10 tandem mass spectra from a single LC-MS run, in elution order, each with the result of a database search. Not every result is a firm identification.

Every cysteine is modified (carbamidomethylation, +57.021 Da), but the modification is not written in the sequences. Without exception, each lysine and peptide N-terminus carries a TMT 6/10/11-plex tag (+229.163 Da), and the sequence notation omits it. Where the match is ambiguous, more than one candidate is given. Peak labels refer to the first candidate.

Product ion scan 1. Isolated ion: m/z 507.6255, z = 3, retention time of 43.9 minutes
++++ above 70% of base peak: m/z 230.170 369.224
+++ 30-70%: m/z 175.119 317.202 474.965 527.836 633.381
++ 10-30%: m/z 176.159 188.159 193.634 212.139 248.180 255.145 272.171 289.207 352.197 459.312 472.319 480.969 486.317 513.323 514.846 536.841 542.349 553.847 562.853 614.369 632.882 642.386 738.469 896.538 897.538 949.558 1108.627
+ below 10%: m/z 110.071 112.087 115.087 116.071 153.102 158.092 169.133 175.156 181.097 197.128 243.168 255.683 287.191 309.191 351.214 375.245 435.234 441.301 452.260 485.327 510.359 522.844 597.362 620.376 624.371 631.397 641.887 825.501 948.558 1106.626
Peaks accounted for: 175.119 y1+, 272.171 y2+, 369.224 y3+, 317.202 b1+, 513.323 b3+, 614.369 b4+, 486.317 b5++, 158.092 y1-NH3+, 255.145 y2-NH3+, 351.214 y3-H2O+, 352.197 y3-NH3+, 452.260 y4-H3PO4+, 553.847 y8-H3PO4++, 527.836 b6-H3PO4++, 289.207 a1+, 485.327 a3+, 474.965 prec-H3PO4+++, 169.133 PV-CO internal, 197.128 PV internal, 441.301 TK-H2O internal, 459.312 TK internal, 112.087 immonium R-NH3, 230.170 intact tag
Candidate sequences: {"SPVTKT[Phospho]PPR": 0.99}
Calculated mass: 1519.8529 Da | Source protein: Eukaryotic translation initiation factor 4E-binding protein 1 (EIF4EBP1, Q13541) | Order not shown by the fragments: P2-V3

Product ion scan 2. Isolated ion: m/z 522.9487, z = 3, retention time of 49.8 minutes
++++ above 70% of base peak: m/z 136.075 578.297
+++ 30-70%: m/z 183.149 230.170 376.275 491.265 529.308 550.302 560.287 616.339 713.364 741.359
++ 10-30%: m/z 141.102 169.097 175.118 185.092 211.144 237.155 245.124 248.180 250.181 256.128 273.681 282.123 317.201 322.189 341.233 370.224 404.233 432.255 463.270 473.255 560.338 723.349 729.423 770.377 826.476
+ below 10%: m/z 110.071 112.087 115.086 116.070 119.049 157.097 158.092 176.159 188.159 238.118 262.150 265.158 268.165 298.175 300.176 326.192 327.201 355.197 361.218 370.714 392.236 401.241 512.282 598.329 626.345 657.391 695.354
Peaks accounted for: 175.118 y1+, 262.150 y2+, 361.218 y3+, 432.255 y4+, 529.308 y5+, 265.158 y5++, 616.339 y6+, 729.423 y7+, 826.476 y8+, 317.201 b1+, 404.233 b2+, 491.265 b3+, 578.297 b4+, 741.359 b5+, 158.092 y1-NH3+, 245.124 y2-NH3+, 512.282 y5-NH3+, 598.329 y6-H2O+, 473.255 b3-H2O+, 560.287 b4-H2O+, 723.349 b5-H2O+, 463.270 a3+, 550.302 a4+, 713.364 a5+, 141.102 PA-CO internal, 157.097 SP-CO internal, 169.097 PA internal, 183.149 PI-CO internal, 185.092 SP internal, 211.144 PI internal, 238.118 SPA-H2O internal, 256.128 SPA internal, 268.165 PAV internal, 298.175 PIS internal, 355.197 SPAV internal, 112.087 immonium R-NH3, 136.075 immonium Y, 230.170 intact tag
Candidate sequences: {"SSSSYPISPAVSR": 0.99}
Calculated mass: 1565.8252 Da | Source protein: Plectin (PLEC, Q15149) | Order not shown by the fragments: none

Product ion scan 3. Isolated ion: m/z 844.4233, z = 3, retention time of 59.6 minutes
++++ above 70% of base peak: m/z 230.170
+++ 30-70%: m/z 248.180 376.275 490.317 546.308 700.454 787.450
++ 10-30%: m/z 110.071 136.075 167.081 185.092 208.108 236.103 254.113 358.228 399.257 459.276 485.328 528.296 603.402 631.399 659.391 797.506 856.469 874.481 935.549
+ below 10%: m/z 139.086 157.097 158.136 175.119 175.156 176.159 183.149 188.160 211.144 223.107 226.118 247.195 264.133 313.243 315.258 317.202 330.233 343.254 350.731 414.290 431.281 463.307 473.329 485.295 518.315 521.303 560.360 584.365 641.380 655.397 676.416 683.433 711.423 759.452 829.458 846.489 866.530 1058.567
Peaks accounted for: 376.275 y1+, 490.317 y2+, 603.402 y3+, 700.454 y4+, 350.731 y4++, 797.506 y5+, 399.257 y5++, 358.228 b1+, 459.276 b2+, 546.308 b3+, 659.391 b4+, 787.450 b5+, 874.481 b6+, 1058.567 b8+, 683.433 y4-NH3+, 866.530 y6-H3PO4+, 528.296 b3-H2O+, 641.380 b4-H2O+, 856.469 b6-H2O+, 330.233 a1+, 431.281 a2+, 518.315 a3+, 631.399 a4+, 759.452 a5+, 846.489 a6+, 157.097 SP-CO internal, 167.081 SP-H2O internal, 183.149 PL-CO internal, 185.092 SP internal, 211.144 PL internal, 136.075 immonium Y, 230.170 intact tag
Candidate sequences: {"QTSIQSPSSYGNSS[Phospho]PPLNK selected as M+1": 0.80, "QTSIQSPSSY[Phospho]GNSSPPLNK selected as M+1": 0.05, "QTSIQSPSS[Phospho]YGNSSPPLNK selected as M+1": 0.05, "QTSIQSPSSYGNS[Phospho]SPPLNK selected as M+1": 0.05}
The site of the modification is ambiguous.
Source protein: Tumor protein 63 (TP63, Q9H3D4)

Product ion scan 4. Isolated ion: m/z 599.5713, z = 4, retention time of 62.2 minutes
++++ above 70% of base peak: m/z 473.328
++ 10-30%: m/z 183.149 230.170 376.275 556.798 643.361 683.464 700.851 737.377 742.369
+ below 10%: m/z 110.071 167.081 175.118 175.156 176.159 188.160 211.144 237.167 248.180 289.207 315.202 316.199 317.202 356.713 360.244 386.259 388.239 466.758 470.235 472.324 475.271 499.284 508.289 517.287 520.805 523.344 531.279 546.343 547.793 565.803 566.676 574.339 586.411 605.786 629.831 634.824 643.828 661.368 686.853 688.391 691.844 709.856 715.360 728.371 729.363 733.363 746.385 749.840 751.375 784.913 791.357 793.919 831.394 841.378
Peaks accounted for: 376.275 y1+, 473.328 y2+, 237.167 y2++, 586.411 y3+, 683.464 y4+, 317.202 b1+, 388.239 b2+, 475.271 b3+, 574.339 b4+, 661.368 b5+, 508.289 b8++, 565.803 b9++, 709.856 b12++, 643.361 b5-H2O+, 499.284 b8-H2O++, 556.798 b9-H2O++, 643.828 b11-H2O++, 700.851 b12-H2O++, 751.375 b13-H3PO4++, 791.357 b13-H2O++, 289.207 a1+, 360.244 a2+, 546.343 a4+, 183.149 LP-CO internal, 211.144 LP internal, 470.235 PTRN[Deamidated] internal, 230.170 intact tag
Candidate sequences: {"SASVSPTRN[Deamidated]SSNT[Phospho]LPIPK": 0.70, "SASVSPTRNSSN[Deamidated]T[Phospho]LPIPK": 0.20}
Source protein: Collagen alpha-1(XVII) chain (COL17A1, Q9UMD9)

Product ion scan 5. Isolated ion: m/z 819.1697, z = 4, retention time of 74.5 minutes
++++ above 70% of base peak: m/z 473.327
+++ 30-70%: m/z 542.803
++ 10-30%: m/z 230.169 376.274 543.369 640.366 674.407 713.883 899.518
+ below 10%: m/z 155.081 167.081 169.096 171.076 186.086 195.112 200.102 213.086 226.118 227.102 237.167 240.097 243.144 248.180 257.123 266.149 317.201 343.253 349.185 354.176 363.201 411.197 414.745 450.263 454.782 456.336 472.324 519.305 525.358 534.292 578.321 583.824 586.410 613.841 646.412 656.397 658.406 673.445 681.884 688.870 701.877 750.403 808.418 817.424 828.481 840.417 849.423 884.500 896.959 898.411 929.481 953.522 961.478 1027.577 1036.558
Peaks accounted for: 376.274 y1+, 473.327 y2+, 237.167 y2++, 658.406 y4+, 884.500 y6+, 343.253 b1+, 456.336 b2+, 543.369 b3+, 674.407 b4+, 828.481 b6+, 899.518 b7+, 1027.577 b8+, 953.522 y7-H2O+, 525.358 b3-H2O+, 656.397 b4-H2O+, 646.412 a4+, 155.081 PG internal, 169.096 PA internal, 186.086 QG internal, 195.112 PP internal, 200.102 AQ internal, 226.118 QP internal, 227.102 PE internal, 257.123 GAQ internal, 266.149 PPA internal, 354.176 PGAQ internal, 411.197 PGAQG internal, 230.169 intact tag
Candidate sequences: {"LLSMPGAQGAAAAGS[Phospho]EP[Oxidation]PPATTSPEGQPK selected as M+1": 0.30, "LLSMPGAQGAAAAGS[Phospho]EPP[Oxidation]PATTSPEGQPK selected as M+1": 0.30, "LLSMPGAQGAAAAGS[Phospho]EPPP[Oxidation]ATTSPEGQPK selected as M+1": 0.30}
The site of the modification is ambiguous.
Source protein: Histone-lysine N-methyltransferase EHMT2 (EHMT2, Q96KQ7)

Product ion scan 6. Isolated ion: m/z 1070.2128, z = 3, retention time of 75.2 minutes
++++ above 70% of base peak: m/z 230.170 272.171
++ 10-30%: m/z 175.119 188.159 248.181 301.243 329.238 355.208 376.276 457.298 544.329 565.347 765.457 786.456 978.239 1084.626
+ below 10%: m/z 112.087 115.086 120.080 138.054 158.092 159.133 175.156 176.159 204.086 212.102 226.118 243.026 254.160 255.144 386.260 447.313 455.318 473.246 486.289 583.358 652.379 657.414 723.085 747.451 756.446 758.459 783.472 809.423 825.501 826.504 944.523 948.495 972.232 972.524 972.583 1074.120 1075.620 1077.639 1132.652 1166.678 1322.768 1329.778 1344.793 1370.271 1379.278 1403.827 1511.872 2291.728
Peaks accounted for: 175.119 y1+, 272.171 y2+, 329.238 b1+, 457.298 b2+, 544.329 b3+, 657.414 b4+, 786.456 b5+, 972.524 b7+, 1329.778 b8+, 158.092 y1-NH3+, 254.160 y2-H2O+, 255.144 y2-NH3+, 355.208 y3-H3PO4+, 565.347 y5-H3PO4+, 652.379 y6-H3PO4+, 765.457 y7-H3PO4+, 1511.872 b10-H3PO4+, 756.446 b10-H3PO4++, 301.243 a1+, 758.459 a5+, 944.523 a7+, 455.318 PK internal, 112.087 immonium R-NH3, 230.170 intact tag
Candidate sequences: {"VQSLEGEKLS[Phospho]PKS[Phospho]DISPLT[Phospho]PR": 0.90, "VQSLEGEKLS[Phospho]PKS[Phospho]DIS[Phospho]PLTPR": 0.05}
The site of the modification is ambiguous.
Calculated mass: 3207.6203 Da | Source protein: Microtubule-associated protein 1B (MAP1B, P46821) | Order not shown by the fragments: G6-E7, L9-T19

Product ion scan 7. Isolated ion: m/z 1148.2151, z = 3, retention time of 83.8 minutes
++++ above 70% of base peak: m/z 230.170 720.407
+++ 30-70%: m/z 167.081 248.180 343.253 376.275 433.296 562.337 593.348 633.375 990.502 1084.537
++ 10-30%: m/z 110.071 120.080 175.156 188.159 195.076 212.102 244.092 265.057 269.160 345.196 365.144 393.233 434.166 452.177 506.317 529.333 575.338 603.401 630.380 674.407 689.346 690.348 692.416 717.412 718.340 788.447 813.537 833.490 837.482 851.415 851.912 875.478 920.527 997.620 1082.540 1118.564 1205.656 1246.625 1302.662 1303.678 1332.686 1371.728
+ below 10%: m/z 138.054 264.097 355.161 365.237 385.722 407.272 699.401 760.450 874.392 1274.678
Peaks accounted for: 376.275 y1+, 433.296 y2+, 562.337 y3+, 633.375 y4+, 720.407 y5+, 833.490 y6+, 920.527 y7+, 1205.656 y10+, 343.253 b1+, 529.333 b2+, 630.380 b3+, 717.412 b4+, 788.447 b5+, 875.478 b6+, 990.502 b7+, 1118.564 b8+, 1246.625 b9+, 1274.678 y11-H3PO4+, 1371.728 y12-H3PO4+, 699.401 b4-H2O+, 760.450 a5+, 212.102 NP internal, 244.092 DQ internal, 265.057 PS[Phospho] internal, 120.080 immonium F, 230.170 intact tag
Candidate sequences: {"LWTSASDQQM[Oxidation]TEFSNPS[Phospho]PSTSISAEGK selected as M+2": 0.90}
Calculated mass: 3439.5896 Da | Source protein: Nucleoporin NDC1 (NDC1, Q9BTX1) | Order not shown by the fragments: M10-S17, P18-T20

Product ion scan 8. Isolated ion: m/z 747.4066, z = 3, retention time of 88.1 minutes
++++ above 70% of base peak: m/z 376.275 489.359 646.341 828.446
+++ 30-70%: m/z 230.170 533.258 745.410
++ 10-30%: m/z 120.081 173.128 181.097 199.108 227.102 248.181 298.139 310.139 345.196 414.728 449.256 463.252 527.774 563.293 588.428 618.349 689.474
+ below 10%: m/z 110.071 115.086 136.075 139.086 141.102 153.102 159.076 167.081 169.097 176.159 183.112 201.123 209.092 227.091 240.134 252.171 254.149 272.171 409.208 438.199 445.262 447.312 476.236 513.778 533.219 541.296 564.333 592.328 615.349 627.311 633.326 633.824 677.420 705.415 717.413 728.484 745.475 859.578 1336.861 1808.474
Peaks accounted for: 376.275 y1+, 489.359 y2+, 588.428 y3+, 689.474 y4+, 859.578 y6+, 345.196 b1+, 476.236 b2+, 533.258 b3+, 646.341 b4+, 745.410 b5+, 728.484 y5-H2O+, 828.446 b6-H3PO4+, 618.349 a4+, 717.413 a5+, 159.076 AS internal, 173.128 SL-CO internal, 183.112 SL-H2O internal, 199.108 PE-CO internal, 201.123 SL internal, 209.092 PE-H2O internal, 227.102 PE internal, 298.139 PEA internal, 230.170 intact tag
Candidate sequences: {"DMGLVT[Phospho]PEAASLGTVIK": 0.99}
Calculated mass: 2239.1941 Da | Source protein: Cyclin-dependent kinase 12 (CDK12, Q9NYV4) | Order not shown by the fragments: T6-S11, L12-G13

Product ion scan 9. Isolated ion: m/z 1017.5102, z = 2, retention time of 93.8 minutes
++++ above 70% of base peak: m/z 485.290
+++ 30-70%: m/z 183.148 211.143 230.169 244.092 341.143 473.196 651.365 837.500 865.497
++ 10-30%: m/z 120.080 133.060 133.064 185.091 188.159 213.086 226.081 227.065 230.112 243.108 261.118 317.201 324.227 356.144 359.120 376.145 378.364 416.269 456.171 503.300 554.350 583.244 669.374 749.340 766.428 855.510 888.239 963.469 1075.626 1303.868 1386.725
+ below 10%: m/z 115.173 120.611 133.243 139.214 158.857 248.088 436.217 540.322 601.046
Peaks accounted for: 133.060 y1+, 261.118 y2+, 376.145 y3+, 473.196 y4+, 317.201 b1+, 416.269 b2+, 503.300 b3+, 963.469 b7+, 243.108 y2-H2O+, 244.092 y2-NH3+, 359.120 y3-NH3+, 456.171 y4-NH3+, 583.244 y5-H2O+, 485.290 b3-H2O+, 669.374 b5-H3PO4+, 749.340 b5-H2O+, 766.428 b6-H3PO4+, 865.497 b7-H3PO4+, 1075.626 b9-H3PO4+, 183.148 PL-CO internal, 185.091 SP internal, 211.143 PL internal, 213.086 PD internal, 324.227 PLL internal, 341.143 QPD internal, 120.080 immonium F, 230.169 intact tag
Candidate sequences: {"SVSPS[Phospho]PVPLLFQPDQN": 0.85, "SVS[Phospho]PSPVPLLFQPDQN": 0.15}
The site of the modification is ambiguous.
Calculated mass: 2033.0074 Da | Order not shown by the fragments: P4-V7, P8-Q12

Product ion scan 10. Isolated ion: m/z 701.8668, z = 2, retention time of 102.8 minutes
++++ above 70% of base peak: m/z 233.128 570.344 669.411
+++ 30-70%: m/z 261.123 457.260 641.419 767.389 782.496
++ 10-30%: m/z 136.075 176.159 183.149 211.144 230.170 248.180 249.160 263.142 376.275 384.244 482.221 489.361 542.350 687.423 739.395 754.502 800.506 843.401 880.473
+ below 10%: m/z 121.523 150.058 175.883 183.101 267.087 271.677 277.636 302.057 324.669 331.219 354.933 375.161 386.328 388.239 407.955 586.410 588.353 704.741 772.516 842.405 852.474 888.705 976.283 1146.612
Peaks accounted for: 150.058 y1+, 263.142 y2+, 331.219 b1+, 388.239 b2+, 767.389 b5+, 880.473 b6+, 457.260 b3-H3PO4+, 570.344 b4-H3PO4+, 669.411 b5-H3PO4+, 782.496 b6-H3PO4+, 739.395 a5+, 852.474 a6+, 136.075 immonium Y, 230.170 intact tag
Candidate sequences: {"TGS[Phospho]IVLPYIM": 0.99}
Calculated mass: 1401.7182 Da | Source protein: Dedicator of cytokinesis protein 5 (DOCK5, Q9H7D0) | Order not shown by the fragments: S3-V5, P7-Y8

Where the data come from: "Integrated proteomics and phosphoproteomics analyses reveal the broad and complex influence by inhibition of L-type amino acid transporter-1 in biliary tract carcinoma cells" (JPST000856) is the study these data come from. The sample was taken from Homo sapiens. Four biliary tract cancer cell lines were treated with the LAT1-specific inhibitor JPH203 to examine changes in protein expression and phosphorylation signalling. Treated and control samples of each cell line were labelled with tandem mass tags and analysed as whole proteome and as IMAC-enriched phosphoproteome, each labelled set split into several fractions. Sample details: strain: KKU-213; material: biliary tract cancer cells; extract: IMAC phosphopeptide enrichment. Enzymatic digestion was performed using trypsin. Instrument = Q Exactive.